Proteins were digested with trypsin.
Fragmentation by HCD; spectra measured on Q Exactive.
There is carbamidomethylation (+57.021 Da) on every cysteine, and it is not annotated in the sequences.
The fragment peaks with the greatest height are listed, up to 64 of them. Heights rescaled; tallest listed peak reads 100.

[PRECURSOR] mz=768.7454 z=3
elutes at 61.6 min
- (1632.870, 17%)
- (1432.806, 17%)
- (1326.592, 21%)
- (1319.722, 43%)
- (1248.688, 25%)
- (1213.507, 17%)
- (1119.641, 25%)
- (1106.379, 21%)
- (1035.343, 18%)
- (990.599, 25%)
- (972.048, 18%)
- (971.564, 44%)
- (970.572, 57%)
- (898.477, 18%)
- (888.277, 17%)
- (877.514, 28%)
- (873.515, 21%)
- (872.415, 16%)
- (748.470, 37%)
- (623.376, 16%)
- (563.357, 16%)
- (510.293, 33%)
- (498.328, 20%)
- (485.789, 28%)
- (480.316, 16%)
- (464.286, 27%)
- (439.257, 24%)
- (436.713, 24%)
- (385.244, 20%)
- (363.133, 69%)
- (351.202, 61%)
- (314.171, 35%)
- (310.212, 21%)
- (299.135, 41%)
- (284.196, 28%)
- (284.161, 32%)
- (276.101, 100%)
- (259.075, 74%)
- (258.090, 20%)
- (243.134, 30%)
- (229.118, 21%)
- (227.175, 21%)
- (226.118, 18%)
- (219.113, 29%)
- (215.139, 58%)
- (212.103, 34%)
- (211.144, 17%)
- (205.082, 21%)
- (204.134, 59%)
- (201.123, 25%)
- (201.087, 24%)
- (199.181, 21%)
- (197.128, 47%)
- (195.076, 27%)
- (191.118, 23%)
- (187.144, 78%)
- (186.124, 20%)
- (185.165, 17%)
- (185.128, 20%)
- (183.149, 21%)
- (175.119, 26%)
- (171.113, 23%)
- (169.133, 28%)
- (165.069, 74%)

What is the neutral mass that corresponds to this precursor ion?
Multiplying (m/z − 1.00728) by 3 gives a neutral mass of 2303.214 Da.

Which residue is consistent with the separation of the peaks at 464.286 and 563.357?
The observed gap, 99.071, agrees with the residue mass of valine (V), 99.068.

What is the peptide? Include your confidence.
M(+15.99)QSPVIEALAEELEGKVIFGK
Posterior probability: 99%

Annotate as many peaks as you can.
- b2, 276.10
- b2-NH3, 259.08
- b3, 363.13
- y3, 351.20
- y2, 204.13
- y12, 1319.72
- b3-CH4SO, 299.14
- y7, 748.47
- IEA internal, 314.17
- b2-CH4SO, 212.10
- PVIEA internal, 510.29
- SPV internal, 284.16
- y8, 877.51
- y4, 464.29
- y10, 1119.64
- y9, 990.60
- y11, 1248.69
- y8²⁺, 439.26
- PVI internal, 310.21
- y2-H2O, 186.12
- b2-H2O, 258.09
- y13, 1432.81
- y15, 1632.87
- y5, 563.36
- PVIEAL internal, 623.38
- b8, 872.42

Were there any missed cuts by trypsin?
Yes: after K16 (1 in all).

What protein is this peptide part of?
Thioredoxin (trxA, C7GC96), residues 36 to 56.

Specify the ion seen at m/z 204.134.
The identity of the m/z 204.134 peak is y2: the last 2 residues (GK), charge 1+.